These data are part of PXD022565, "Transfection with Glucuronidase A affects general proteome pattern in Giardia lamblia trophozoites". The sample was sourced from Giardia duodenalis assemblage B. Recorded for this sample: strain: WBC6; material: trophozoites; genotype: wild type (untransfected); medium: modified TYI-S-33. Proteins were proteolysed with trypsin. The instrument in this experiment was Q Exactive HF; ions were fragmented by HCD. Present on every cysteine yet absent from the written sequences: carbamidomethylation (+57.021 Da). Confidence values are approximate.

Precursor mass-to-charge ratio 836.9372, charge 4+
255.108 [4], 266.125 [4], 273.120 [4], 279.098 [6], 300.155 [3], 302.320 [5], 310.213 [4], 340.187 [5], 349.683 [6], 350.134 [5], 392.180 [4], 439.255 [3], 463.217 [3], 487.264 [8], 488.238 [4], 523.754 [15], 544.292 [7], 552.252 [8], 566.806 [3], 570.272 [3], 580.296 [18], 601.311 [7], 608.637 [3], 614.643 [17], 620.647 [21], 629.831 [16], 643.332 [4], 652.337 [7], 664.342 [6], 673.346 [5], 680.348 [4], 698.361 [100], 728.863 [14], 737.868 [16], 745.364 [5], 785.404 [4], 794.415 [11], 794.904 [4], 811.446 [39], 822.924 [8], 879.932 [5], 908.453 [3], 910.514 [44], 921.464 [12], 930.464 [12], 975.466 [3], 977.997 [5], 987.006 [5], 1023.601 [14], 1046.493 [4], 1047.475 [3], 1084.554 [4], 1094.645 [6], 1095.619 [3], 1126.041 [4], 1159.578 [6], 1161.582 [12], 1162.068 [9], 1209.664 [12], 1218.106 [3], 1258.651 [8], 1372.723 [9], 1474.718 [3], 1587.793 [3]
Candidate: GAHGVTVHTDALVSEIGNTLYDAIVLPGGPGWK [very strong, 99%]
Mods: none; Elemental formula: C151H234N40O46; Cleavages seen: 21 of 32; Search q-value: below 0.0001; Precursor neutral mass: 3343.720 Da
Peak identities:
255.108 → int(GNT-H2O)
266.125 → b3
273.120 → int(GNT)
279.098 → int(YD)
300.155 → int(DAL)
310.213 → int(VLP)
349.683 → y7(2+)
350.134 → int(YDA)
392.180 → int(LYD)
463.217 → int(LYDA)
487.264 → y4
488.238 → b10(2+)
523.754 → b11(2+)
544.292 → y5
552.252 → int(PGGPGW)
580.296 → b12(2+)
601.311 → y6
620.647 → b19(3+)
629.831 → b13(2+)
664.342 → b14-H2O(2+)
673.346 → b14(2+)
698.361 → y7
728.863 → b15-H2O(2+)
737.868 → b15(2+)
785.404 → b16-H2O(2+)
794.415 → b16(2+)
811.446 → y8
822.924 → b17(2+)
879.932 → b18(2+)
910.514 → y9
921.464 → b19-H2O(2+)
930.464 → b19(2+)
975.466 → b10
977.997 → b20-H2O(2+)
987.006 → b20(2+)
1023.601 → y10
1046.493 → b11
1084.554 → y21-H2O(2+)
1094.645 → y11
1126.041 → b22(2+)
1159.578 → b12
1161.582 → b23(2+)
1209.664 → y12
1218.106 → b24(2+)
1258.651 → b13
1372.723 → y13
1474.718 → b15
1587.793 → b16